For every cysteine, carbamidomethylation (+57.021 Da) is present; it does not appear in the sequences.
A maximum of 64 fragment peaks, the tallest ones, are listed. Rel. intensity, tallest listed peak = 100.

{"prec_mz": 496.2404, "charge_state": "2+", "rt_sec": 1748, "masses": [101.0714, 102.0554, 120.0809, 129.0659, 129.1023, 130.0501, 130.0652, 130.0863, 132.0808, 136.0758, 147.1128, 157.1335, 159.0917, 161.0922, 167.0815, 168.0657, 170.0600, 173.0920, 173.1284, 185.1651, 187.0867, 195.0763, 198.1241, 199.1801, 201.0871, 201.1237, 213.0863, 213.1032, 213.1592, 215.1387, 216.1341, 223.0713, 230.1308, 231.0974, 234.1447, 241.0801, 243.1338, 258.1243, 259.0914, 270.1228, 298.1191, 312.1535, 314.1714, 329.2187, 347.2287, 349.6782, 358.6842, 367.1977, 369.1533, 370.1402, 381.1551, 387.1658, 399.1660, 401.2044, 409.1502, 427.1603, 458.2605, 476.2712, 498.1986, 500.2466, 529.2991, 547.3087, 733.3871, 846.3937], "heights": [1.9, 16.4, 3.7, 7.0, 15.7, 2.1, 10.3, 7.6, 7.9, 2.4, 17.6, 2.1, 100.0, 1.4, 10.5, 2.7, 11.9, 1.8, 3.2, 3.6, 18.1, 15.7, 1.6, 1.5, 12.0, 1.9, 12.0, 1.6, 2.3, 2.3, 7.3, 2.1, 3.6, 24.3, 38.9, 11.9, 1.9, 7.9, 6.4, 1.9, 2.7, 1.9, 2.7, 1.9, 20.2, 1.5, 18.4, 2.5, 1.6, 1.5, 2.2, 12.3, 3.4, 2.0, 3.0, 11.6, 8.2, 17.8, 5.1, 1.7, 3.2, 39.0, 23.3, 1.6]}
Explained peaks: a1 102.0554 | y1-H2O 129.1023 | y1-NH3 130.0863 | y1 147.1128 | imm W 159.0917 | internal AE-CO 173.0920 | internal LS-CO 173.1284 | internal AE 201.0871 | internal LS 201.1237 | internal EL-CO 215.1387 | y2-H2O 216.1341 | internal WA-CO 230.1308 | a2 231.0974 | y2 234.1447 | b2-H2O 241.0801 | internal EL 243.1338 | internal WA 258.1243 | b2 259.0914 | internal AEL 314.1714 | y3-H2O 329.2187 | y3 347.2287 | y6-NH3²⁺ 358.6842 | y6²⁺ 367.1977 | internal EWA-H2O 369.1533 | internal EWA 387.1658 | internal AELS 401.2044 | b3-H2O 427.1603 | y4-H2O 458.2605 | y4 476.2712 | b4-H2O 498.1986 | internal WAEL 500.2466 | y5-H2O 529.2991 | y5 547.3087 | y6 733.3871
Peptide: EEWAELSK (prob. 0.99)
Chemical formula: C44H66N10O16 | Calculated monoisotopic mass: 990.4658 Da | Intensity explained: 76% | Order not fixed by the main ion series: none

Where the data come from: Proteins were cut into peptides with trypsin. Instrument: Q Exactive HF, HCD.